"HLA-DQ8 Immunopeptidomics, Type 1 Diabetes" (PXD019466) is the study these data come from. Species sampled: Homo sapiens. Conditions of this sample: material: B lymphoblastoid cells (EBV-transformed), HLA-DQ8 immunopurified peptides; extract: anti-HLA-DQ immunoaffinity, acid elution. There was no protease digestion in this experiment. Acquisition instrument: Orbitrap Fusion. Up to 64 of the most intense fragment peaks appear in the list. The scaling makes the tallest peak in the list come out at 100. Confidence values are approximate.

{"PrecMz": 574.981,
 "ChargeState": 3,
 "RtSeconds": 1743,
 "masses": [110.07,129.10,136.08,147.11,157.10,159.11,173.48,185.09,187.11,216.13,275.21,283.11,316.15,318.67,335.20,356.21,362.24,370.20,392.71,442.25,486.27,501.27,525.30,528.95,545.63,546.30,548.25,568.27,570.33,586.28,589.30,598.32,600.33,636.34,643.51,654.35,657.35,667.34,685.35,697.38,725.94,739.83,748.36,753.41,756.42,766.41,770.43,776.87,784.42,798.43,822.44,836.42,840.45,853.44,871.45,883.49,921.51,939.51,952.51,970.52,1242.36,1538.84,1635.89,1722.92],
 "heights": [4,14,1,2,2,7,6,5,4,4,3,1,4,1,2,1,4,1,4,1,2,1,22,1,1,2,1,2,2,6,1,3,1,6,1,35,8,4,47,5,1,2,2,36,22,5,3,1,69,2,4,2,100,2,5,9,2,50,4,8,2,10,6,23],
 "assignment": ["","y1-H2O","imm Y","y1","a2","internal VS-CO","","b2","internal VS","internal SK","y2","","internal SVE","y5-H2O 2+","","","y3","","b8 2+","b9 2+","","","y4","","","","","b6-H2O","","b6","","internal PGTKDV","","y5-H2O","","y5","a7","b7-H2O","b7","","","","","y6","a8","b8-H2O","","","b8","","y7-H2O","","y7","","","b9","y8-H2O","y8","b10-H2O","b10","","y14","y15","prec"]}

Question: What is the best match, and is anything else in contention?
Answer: SPGTKDVVVSVEYSKK
P(correct): 99%

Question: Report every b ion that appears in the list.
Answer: b2, b6, b7, b8, b9 and b10.

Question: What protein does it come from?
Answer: Solute carrier family 12 member 2 (SLC12A2, P55011), residues 944 to 959.

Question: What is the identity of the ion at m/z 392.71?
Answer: Ion b8 2+ is the peak at m/z 392.71: the first 8 residues (SPGTKDVV), charge 2+.